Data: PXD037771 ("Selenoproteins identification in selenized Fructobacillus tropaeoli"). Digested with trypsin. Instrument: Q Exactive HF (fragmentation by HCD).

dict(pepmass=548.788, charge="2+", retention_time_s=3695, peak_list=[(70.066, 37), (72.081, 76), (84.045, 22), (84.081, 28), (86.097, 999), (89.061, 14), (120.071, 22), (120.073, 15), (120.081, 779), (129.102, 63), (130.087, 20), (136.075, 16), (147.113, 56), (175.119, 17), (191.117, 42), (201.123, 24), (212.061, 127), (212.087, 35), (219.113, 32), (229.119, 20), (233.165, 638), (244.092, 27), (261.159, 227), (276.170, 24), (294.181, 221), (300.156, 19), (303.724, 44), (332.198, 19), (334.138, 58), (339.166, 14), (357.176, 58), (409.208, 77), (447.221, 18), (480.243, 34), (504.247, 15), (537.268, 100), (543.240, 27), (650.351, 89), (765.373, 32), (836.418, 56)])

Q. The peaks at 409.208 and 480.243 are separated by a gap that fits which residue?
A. Gap 71.035: alanine (A), residue mass 71.037.

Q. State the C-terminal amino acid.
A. The residue is lysine (K).

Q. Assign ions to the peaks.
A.
84.08  imm. K-17
86.10  imm. L/I
120.08  imm. F
129.10  y1-18
130.09  y1-17
147.11  y1
191.12  int(FA-28)
201.12  int(DL-28)
219.11  int(FA)
229.12  int(DL)
233.17  a2
244.09  int(GAD)
261.16  b2
276.17  y2-18
294.18  y2
300.16  int(ADL)
332.20  b3
334.14  int(FAD)
357.18  int(ADLG)
409.21  y3
447.22  b4
480.24  y4
537.27  y5
650.35  y6
765.37  y7
836.42  y8

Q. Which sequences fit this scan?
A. LFADLGADFK - very high, 99%

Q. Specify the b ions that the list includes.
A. b2, b3 and b4.

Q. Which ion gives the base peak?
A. Ion imm. L/I is the peak at m/z 86.097: the immonium ion of leucine or isoleucine.

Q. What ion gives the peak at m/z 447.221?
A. The peak at m/z 447.221 comes from b4, that is, the first 4 residues (LFAD), charge 1+.